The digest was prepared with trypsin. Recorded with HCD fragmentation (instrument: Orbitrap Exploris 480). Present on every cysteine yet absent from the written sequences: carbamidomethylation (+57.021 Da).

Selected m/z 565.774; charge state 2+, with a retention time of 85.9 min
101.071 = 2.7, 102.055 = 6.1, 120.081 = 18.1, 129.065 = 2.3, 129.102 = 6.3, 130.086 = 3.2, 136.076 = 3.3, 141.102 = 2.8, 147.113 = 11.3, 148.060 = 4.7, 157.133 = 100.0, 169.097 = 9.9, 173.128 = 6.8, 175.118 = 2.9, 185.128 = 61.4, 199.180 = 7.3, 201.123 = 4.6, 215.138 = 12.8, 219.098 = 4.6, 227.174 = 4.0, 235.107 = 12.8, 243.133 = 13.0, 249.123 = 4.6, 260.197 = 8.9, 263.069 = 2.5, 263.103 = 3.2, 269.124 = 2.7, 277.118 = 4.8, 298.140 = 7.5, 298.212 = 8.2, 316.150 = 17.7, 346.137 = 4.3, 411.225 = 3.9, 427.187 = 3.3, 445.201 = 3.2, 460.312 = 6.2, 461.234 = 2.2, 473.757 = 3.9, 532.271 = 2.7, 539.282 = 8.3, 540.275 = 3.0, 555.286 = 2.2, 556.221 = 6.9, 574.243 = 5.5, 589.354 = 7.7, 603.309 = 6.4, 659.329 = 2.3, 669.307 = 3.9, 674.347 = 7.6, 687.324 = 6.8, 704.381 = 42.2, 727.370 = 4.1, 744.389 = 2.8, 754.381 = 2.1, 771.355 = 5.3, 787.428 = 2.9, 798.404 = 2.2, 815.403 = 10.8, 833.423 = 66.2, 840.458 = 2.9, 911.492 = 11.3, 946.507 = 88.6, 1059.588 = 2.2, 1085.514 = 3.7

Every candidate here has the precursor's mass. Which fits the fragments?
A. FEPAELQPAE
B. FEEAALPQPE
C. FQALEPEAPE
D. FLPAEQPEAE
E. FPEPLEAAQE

A, i.e. FEPAELQPAE. The b and y ion matches total 8 for A, 2 for B, 4 for C, 3 for D and 1 for E.

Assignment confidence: 0.99
Interpreted peaks:
101.071 imm(Q)
102.055 imm(E)
120.081 imm(F)
148.060 y1
219.098 y2
249.123 a2
277.118 b2
298.140 y3-H2O
316.150 y3
427.187 y4-NH3
445.201 b4
539.282 y5-H2O
540.275 y5-NH3
574.243 b5
669.307 y6-NH3
687.324 b6
815.403 b7
Likely co-fragmented peptide: ALLEDESILK/2 at m/z 565.82, with y1 147.113, b2 185.128, y2 260.197, b3 298.212, y4 460.312, y5 589.354, y6 704.381, y7 833.423, y8 946.507, y9 1059.588